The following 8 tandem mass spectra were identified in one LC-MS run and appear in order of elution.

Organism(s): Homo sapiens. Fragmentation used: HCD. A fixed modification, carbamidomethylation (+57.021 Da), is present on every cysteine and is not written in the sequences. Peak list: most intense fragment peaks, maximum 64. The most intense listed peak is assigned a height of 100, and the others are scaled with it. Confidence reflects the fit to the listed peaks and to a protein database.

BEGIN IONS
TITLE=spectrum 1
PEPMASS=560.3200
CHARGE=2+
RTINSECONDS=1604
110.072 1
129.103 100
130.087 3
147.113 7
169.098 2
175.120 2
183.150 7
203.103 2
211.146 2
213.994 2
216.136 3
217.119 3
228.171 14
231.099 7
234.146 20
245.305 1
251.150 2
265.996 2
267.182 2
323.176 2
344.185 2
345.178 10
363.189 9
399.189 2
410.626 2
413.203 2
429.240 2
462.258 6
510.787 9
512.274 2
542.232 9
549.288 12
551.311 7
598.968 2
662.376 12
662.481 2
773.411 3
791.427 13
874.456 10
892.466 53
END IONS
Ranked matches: {"VKTEISVESK": "confident"}
Chemical formula: C48H86N12O18
Monoisotopic mass: 1118.6183 Da
Explained intensity: 88%
Species: Homo sapiens
Residues the ladder does not order: none
Peaks accounted for: y1-H2O at 129.103; y1-NH3 at 130.087; y1 at 147.113; internal TE-CO at 203.103; b2-NH3 at 211.146; y2-H2O at 216.136; y2-NH3 at 217.119; b2 at 228.171; internal TE at 231.099; y2 at 234.146; y6-NH3++ at 323.176; internal TEI at 344.185; y3-H2O at 345.178; y3 at 363.189; y4 at 462.258; y9++ at 510.787; y5 at 549.288; p-H2O++ at 551.311; y6 at 662.376; y7-H2O at 773.411; y7 at 791.427; y8-H2O at 874.456; y8 at 892.466

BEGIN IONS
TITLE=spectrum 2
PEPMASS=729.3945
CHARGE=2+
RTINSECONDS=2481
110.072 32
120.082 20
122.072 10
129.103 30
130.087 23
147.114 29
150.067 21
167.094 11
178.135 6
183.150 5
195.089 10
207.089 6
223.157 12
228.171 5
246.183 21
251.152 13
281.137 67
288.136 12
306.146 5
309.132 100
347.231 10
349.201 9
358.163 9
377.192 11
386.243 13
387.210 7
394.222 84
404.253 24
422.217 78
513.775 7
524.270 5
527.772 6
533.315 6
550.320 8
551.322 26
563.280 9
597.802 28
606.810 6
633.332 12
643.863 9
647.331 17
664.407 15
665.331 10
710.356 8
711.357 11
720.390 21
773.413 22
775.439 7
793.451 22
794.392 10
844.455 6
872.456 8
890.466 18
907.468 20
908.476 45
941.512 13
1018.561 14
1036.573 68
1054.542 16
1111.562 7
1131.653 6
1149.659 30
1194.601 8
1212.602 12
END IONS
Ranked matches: {"GGGHIKDELFGTVK": "confident"}
Chemical formula: C65H104N18O20
Monoisotopic mass: 1456.7674 Da
Explained intensity: 83%
Species: Homo sapiens
Residues the ladder does not order: none
Peaks accounted for: immonium H at 110.072; immonium F at 120.082; y1-H2O at 129.103; y1-NH3 at 130.087; y1 at 147.114; internal GH-CO at 167.094; internal GH at 195.089; internal HI-CO at 223.157; y2-H2O at 228.171; y2 at 246.183; internal HI at 251.152; a4 at 281.137; internal FGT-H2O at 288.136; internal FGT at 306.146; b4 at 309.132; y3 at 347.231; internal DEL at 358.163; y4-H2O at 386.243; a5 at 394.222; y4 at 404.253; b5 at 422.217; b10++ at 527.772; y5-H2O at 533.315; y5 at 551.322; b12-H2O++ at 597.802; b12++ at 606.810; y11++ at 643.863; b7-H2O at 647.331; y6 at 664.407; p-H2O++ at 720.390; y7-H2O at 775.439; y7 at 793.451; y8-H2O at 890.466; b9 at 907.468; y8 at 908.476; y9-H2O at 1018.561; y9 at 1036.573; b10 at 1054.542; b11 at 1111.562; y10-H2O at 1131.653; y10 at 1149.659; b12-H2O at 1194.601; b12 at 1212.602

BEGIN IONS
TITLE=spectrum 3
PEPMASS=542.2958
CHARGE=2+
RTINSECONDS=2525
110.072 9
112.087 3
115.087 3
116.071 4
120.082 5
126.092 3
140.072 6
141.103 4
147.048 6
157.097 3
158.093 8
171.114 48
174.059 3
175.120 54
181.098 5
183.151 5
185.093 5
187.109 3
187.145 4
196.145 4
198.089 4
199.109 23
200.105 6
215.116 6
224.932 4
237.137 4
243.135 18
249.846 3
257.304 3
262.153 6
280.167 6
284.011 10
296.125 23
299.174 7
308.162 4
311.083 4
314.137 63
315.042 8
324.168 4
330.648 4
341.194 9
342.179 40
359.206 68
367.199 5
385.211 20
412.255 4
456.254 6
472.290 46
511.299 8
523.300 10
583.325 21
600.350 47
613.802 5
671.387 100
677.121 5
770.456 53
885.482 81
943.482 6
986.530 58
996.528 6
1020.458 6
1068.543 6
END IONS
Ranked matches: {"PTDVAQLPSR": "confident"}
Chemical formula: C46H78N14O16
Monoisotopic mass: 1082.5720 Da
Explained intensity: 78%
Species: Homo sapiens
Residues the ladder does not order: none
Peaks accounted for: immonium R-NH3 at 112.087; internal PS-CO at 157.097; y1-NH3 at 158.093; a2 at 171.114; y1 at 175.120; b2-H2O at 181.098; internal PS at 185.093; b2 at 199.109; internal AQ at 200.105; y2 at 262.153; b3-H2O at 296.125; internal VAQ at 299.174; b3 at 314.137; y3-H2O at 341.194; y3-NH3 at 342.179; y3 at 359.206; internal VAQL at 412.255; y4 at 472.290; y5-NH3 at 583.325; y5 at 600.350; y6 at 671.387; y7 at 770.456; y8 at 885.482; y9 at 986.530

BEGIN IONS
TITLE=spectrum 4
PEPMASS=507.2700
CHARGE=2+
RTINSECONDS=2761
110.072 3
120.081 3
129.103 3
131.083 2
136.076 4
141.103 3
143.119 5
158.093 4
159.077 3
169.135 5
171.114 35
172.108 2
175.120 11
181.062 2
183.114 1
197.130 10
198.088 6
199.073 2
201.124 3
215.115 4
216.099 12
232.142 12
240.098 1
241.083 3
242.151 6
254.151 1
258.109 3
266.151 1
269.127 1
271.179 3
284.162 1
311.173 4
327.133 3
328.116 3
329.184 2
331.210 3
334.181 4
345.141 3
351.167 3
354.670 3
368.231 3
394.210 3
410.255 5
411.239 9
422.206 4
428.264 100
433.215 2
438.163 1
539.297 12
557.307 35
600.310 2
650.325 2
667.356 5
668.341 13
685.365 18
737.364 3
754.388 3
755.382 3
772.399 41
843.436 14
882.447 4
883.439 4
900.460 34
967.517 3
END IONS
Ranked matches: {"LGASQEPVGR": "probable"}
Chemical formula: C42H72N14O15
Monoisotopic mass: 1012.5302 Da
Explained intensity: 86%
Species: Homo sapiens
Residues the ladder does not order: none
Peaks accounted for: internal AS-CO at 131.083; a2 at 143.119; y1-NH3 at 158.093; internal AS at 159.077; internal PV-CO at 169.135; b2 at 171.114; y1 at 175.120; internal PV at 197.130; internal SQ-H2O at 198.088; y2-NH3 at 215.115; internal SQ at 216.099; y2 at 232.142; internal QE-H2O at 240.098; b3 at 242.151; internal PVG at 254.151; internal QE at 258.109; b4-H2O at 311.173; internal SQE-H2O at 327.133; b4 at 329.184; y3 at 331.210; y6-H2O++ at 334.181; internal SQE at 345.141; y4-H2O at 410.255; y4-NH3 at 411.239; y4 at 428.264; y5-H2O at 539.297; y5 at 557.307; y6-H2O at 667.356; y6-NH3 at 668.341; y6 at 685.365; y7-H2O at 754.388; y7 at 772.399; y8 at 843.436; y9-H2O at 882.447; y9-NH3 at 883.439; y9 at 900.460

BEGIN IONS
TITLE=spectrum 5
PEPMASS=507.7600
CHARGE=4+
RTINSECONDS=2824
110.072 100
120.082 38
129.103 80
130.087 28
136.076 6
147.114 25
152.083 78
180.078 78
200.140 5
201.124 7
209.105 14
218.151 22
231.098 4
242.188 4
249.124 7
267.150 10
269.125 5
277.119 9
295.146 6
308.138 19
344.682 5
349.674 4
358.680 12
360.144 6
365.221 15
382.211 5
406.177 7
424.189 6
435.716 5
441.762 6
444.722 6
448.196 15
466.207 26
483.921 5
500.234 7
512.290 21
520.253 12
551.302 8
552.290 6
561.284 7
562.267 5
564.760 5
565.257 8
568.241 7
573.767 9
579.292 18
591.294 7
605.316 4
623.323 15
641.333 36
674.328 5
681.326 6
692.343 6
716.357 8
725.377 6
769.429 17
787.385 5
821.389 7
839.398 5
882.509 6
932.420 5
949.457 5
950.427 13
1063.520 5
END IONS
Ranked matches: {"(ac)-HQTGIHATEELKEFFAK": "confident"}
Chemical formula: C92H138N24O28
Monoisotopic mass: 2027.0112 Da
Explained intensity: 87%
Species: Homo sapiens
Residues the ladder does not order: T3-G4
Peaks accounted for: immonium H at 110.072; immonium F at 120.082; y1-H2O at 129.103; y1-NH3 at 130.087; y1 at 147.114; a1 at 152.083; b1 at 180.078; y2-H2O at 200.140; y2-NH3 at 201.124; internal HA at 209.105; y2 at 218.151; internal TE at 231.098; internal LK at 242.188; internal EF-CO at 249.124; internal FF-CO at 267.150; internal EF at 277.119; internal FF at 295.146; b2 at 308.138; b6-H2O++ at 349.674; b6++ at 358.680; internal TEE at 360.144; y3 at 365.221; internal EFF-H2O at 406.177; internal EFF at 424.189; b8-H2O++ at 435.716; y7++ at 441.762; b8++ at 444.722; b4-H2O at 448.196; b4 at 466.207; y12+++ at 483.921; b9-H2O++ at 500.234; y4 at 512.290; b5-H2O at 561.284; b5-NH3 at 562.267; b10-H2O++ at 564.760; b10-NH3++ at 565.257; b10++ at 573.767; b5 at 579.292; y5-H2O at 623.323; y5 at 641.333; b6 at 716.357; y12++ at 725.377; y6 at 769.429; b7 at 787.385; y7 at 882.509

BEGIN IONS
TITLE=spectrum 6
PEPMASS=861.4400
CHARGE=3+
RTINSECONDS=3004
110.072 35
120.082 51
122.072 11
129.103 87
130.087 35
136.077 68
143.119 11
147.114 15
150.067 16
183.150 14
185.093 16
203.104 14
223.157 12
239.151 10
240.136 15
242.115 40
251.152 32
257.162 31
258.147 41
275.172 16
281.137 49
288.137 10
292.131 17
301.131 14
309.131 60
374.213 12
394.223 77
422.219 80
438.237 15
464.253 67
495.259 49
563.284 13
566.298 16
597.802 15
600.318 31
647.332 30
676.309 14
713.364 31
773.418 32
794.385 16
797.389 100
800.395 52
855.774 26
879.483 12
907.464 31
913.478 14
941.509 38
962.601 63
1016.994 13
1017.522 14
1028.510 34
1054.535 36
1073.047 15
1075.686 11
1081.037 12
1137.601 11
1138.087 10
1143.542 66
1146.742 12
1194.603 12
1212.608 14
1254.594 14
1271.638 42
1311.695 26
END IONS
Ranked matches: {"GGGHIKDELFGTVKDDLSFAGYQK": "confident"}
Chemical formula: C116H176N30O37
Monoisotopic mass: 2581.2813 Da
Explained intensity: 68%
Species: Homo sapiens
Residues the ladder does not order: G1-H4, D7-E8, G11-T12
Peaks accounted for: immonium H at 110.072; immonium F at 120.082; y1-H2O at 129.103; y1-NH3 at 130.087; immonium Y at 136.077; y1 at 147.114; internal HI-CO at 223.157; internal HI at 251.152; y2-H2O at 257.162; y2-NH3 at 258.147; y2 at 275.172; a4 at 281.137; internal YQ at 292.131; b4 at 309.131; a5 at 394.223; b5 at 422.219; y3 at 438.237; y4 at 495.259; y5 at 566.298; b12-H2O++ at 597.802; b7-H2O at 647.332; y6 at 713.364; b8 at 794.385; y7 at 800.395; p-NH3+++ at 855.774; b9 at 907.464; y8 at 913.478; y18++ at 1016.994; y9 at 1028.510; b10 at 1054.535; b21++ at 1073.047; y19++ at 1081.037; y20++ at 1137.601; y10 at 1143.542; b12-H2O at 1194.603; b12 at 1212.608; y11-NH3 at 1254.594; y11 at 1271.638; b13 at 1311.695

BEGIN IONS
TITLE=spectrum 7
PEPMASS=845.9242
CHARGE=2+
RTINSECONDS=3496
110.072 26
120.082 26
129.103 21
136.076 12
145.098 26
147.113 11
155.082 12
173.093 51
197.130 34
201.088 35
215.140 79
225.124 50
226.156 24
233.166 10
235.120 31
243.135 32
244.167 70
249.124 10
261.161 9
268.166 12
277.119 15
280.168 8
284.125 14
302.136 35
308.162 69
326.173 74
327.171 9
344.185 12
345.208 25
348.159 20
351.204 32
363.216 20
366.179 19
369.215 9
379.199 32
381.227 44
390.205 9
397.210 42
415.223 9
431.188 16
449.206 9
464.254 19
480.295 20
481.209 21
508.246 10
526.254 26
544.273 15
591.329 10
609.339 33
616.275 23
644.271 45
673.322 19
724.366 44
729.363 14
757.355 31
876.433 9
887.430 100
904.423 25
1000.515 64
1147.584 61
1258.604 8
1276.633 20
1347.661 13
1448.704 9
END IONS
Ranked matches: {"ELTAEFLYDEVHPK": "confident"}
Chemical formula: C78H115N17O25
Monoisotopic mass: 1689.8250 Da
Explained intensity: 74%
Species: Homo sapiens
Residues the ladder does not order: E1-L2
Peaks accounted for: immonium H at 110.072; immonium F at 120.082; y1-H2O at 129.103; immonium Y at 136.076; internal TA-CO at 145.098; y1 at 147.113; internal TA-H2O at 155.082; internal TA at 173.093; internal AE at 201.088; a2 at 215.140; b2-H2O at 225.124; y2-H2O at 226.156; internal FL-CO at 233.166; internal HP at 235.120; b2 at 243.135; y2 at 244.167; internal EF-CO at 249.124; internal FL at 261.161; internal EF at 277.119; internal TAE-H2O at 284.125; internal TAE at 302.136; b3-H2O at 326.173; b3 at 344.185; internal AEF at 348.159; y3-H2O at 363.216; internal EVH at 366.179; y3 at 381.227; internal EFL at 390.205; b4-H2O at 397.210; b4 at 415.223; internal TAEF at 449.206; y4 at 480.295; internal DEVH at 481.209; b5-H2O at 526.254; y5-H2O at 591.329; y5 at 609.339; b6-H2O at 673.322; y6 at 724.366; y7 at 887.430; y8 at 1000.515; y9 at 1147.584; y10 at 1276.633; y11 at 1347.661; y12 at 1448.704

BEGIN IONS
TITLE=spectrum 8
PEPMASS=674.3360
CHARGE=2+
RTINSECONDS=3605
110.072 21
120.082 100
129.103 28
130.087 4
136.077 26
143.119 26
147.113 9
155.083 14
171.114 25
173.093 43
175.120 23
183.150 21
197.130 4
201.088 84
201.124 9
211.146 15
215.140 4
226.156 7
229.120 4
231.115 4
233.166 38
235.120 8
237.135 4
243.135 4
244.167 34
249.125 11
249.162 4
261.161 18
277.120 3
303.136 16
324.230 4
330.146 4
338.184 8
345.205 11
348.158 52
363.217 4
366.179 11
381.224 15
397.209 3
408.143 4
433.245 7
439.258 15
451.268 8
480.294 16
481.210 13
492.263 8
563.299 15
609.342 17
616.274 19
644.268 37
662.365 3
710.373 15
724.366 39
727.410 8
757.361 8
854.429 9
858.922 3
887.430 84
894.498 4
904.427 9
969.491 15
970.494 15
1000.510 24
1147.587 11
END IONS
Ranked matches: {"AEFLYDEVHPK": "confident"}
Chemical formula: C63H90N14O19
Monoisotopic mass: 1346.6507 Da
Explained intensity: 66%
Species: Homo sapiens
Residues the ladder does not order: A1-E2
Peaks accounted for: immonium H at 110.072; immonium F at 120.082; y1-H2O at 129.103; y1-NH3 at 130.087; immonium Y at 136.077; y1 at 147.113; a2 at 173.093; b2 at 201.088; internal EV-CO at 201.124; y2-H2O at 226.156; internal EV at 229.120; internal FL-CO at 233.166; internal HP at 235.120; internal VH at 237.135; y2 at 244.167; internal EF-CO at 249.125; internal FL at 261.161; internal EF at 277.120; b3-H2O at 330.146; b3 at 348.158; y3-H2O at 363.217; internal EVH at 366.179; y3 at 381.224; internal YDE at 408.143; y4 at 480.294; internal DEVH at 481.210; y5 at 609.342; y6 at 724.366; y7 at 887.430; y8 at 1000.510; y9 at 1147.587